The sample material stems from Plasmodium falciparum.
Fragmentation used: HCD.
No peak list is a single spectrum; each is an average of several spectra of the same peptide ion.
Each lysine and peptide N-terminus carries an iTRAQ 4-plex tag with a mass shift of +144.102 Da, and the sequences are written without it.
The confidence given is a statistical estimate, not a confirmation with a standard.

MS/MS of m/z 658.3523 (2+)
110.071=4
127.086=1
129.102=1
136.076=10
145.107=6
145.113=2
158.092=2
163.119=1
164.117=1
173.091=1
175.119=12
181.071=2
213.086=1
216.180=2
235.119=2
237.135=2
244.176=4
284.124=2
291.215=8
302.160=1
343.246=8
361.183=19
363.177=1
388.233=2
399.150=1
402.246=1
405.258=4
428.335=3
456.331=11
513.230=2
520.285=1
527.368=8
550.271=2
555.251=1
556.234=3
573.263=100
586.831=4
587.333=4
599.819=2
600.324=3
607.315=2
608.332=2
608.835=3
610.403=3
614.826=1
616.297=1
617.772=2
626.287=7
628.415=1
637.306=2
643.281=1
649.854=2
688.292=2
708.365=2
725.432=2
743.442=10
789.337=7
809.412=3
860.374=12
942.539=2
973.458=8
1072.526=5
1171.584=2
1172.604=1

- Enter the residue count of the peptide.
  11 amino acid residues.

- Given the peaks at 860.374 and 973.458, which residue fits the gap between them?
  The distance between the peaks is 113.084, which fits the residue mass of leucine or isoleucine (L/I), 113.084.

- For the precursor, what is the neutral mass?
  1314.690 Da, which is the difference m/z − 1.00728 multiplied by 2.

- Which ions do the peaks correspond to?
  y1 +R 175.119; y3 +AD 361.183; y5 +PD 573.263; y6 +D 688.292; y7 +T 789.337; y8 +A 860.374; y9 +L 973.458; y10 +V 1072.526; b1 +V 244.176; b2 +V 343.246; b3 +L 456.331; b4 +A 527.368; b5 +T 628.415; b6 +D 743.442; y1-NH3 158.092; y5-H2O 555.251; y5-NH3 556.234; b5-H2O 610.403; b6-H2O 725.432; a1 216.180; a3 428.335; int(AT) 173.091; int(DP) 213.086; int(PDA) 284.124; int(DPDA) 399.150; cleaved tag 145.107

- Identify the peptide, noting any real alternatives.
  * VVLATDPDADR (99%)

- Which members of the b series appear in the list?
  b1, b2, b3, b4, b5 and b6.

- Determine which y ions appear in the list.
  y1, y3, y5, y6, y7, y8, y9 and y10.

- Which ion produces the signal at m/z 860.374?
  m/z 860.374 represents y8, namely the last 8 residues (ATDPDADR), charge 1+.